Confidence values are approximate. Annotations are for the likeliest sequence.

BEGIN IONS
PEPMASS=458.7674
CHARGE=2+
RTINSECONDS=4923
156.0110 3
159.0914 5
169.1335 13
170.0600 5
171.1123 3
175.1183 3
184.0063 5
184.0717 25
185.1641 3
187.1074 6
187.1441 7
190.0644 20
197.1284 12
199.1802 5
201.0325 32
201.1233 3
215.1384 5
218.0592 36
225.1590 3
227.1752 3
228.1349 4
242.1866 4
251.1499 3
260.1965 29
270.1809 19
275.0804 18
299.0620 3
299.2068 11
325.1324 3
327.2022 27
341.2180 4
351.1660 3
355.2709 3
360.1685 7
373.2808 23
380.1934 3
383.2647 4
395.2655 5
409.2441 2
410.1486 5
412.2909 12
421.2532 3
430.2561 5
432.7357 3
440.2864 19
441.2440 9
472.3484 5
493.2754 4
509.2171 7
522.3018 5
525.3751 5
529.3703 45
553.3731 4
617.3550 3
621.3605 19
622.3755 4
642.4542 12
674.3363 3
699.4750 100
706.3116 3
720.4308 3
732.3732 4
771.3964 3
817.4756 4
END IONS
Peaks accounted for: 260.20 -> y2, 373.28 -> y3, 472.35 -> y4, 529.37 -> y5, 642.45 -> y6, 699.48 -> y7, 430.26 -> y8^2, 218.06 -> b2, 275.08 -> b3, 242.19 -> y2-H2O, 355.27 -> y3-H2O, 190.06 -> a2, 171.11 -> internal-GI, 199.18 -> internal-IL-CO, 227.18 -> internal-IL, 228.13 -> internal-GIG, 270.18 -> internal-IGV, 327.20 -> internal-GIGV, 383.26 -> internal-IGVI
Hits:
#1 GC[Carbamidomethyl]GIGVILK - almost certain
Molecular formula: C40H73N11O11S; Calculated mass: 915.5212 Da; Precursor error: -1.0 ppm; Bonds covered: 7 of 8; Species: Aquifex aeolicus; Cleavage: one end was not made by the enzyme; Order not fixed by the main ion series: L8-K9

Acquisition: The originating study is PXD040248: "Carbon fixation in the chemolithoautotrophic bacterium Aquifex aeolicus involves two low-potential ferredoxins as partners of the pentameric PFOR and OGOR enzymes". Sample species: Aquifex aeolicus. Experimental condition: strain: VF5; material: cells; medium: SME mineral medium with thiosulfate under H2/CO2; time: late exponential phase; extract: total protein extract (5% SDS), S-Trap digestion. Proteolytic enzyme: trypsin. Instrument used: Q Exactive. Fragmentation used: HCD.